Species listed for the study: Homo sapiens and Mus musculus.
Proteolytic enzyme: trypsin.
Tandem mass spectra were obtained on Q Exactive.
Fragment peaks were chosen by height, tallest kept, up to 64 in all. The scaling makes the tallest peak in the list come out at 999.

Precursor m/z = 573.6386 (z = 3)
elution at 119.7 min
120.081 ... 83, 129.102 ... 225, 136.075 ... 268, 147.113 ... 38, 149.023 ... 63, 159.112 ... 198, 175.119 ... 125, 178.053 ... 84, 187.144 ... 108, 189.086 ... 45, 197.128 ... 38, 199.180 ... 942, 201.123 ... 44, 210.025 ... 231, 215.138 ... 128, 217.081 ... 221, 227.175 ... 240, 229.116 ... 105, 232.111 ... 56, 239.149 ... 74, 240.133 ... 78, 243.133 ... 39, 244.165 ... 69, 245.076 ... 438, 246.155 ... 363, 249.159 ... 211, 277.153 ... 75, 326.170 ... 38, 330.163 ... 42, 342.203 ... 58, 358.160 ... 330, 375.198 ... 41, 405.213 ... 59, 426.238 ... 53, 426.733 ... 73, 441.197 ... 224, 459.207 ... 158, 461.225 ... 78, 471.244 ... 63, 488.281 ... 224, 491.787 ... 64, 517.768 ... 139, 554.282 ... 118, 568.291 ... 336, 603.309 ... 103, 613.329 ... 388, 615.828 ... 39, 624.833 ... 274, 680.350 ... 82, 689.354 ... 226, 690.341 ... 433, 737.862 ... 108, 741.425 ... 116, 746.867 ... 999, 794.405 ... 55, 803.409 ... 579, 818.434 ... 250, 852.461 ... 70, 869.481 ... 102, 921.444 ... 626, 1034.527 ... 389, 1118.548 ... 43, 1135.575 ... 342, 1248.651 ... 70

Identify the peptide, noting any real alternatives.
ILDELTLCKSDLEAR - 99%

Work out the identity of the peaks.
  746.867 y13²⁺
  199.180 a2
  921.444 y8
  803.409 y14²⁺
  245.076 int DE
  690.341 y6
  1034.527 y9
  246.155 y2
  1135.575 y10
  568.291 y10²⁺
  358.160 int LDE
  624.833 y11²⁺
  818.434 y7
  227.175 b2
  689.354 y12²⁺
  488.281 y4
  217.081 int DE-CO
  459.207 int DELT
  517.768 y9²⁺
  215.138 int LT
  175.119 y1
  187.144 int LT-CO
  737.862 y13-H2O²⁺
  229.116 int LD
  603.309 y5
  680.350 y12-H2O²⁺
  461.225 y8²⁺
  1248.651 y11
  471.244 b4
  342.203 b3
  232.111 int CK
  794.405 y14-H2O²⁺
  201.123 int LD-CO
  1118.548 y10-NH3
  375.198 y3
  615.828 y11-H2O²⁺
  243.133 int EL
  197.128 int LT-H2O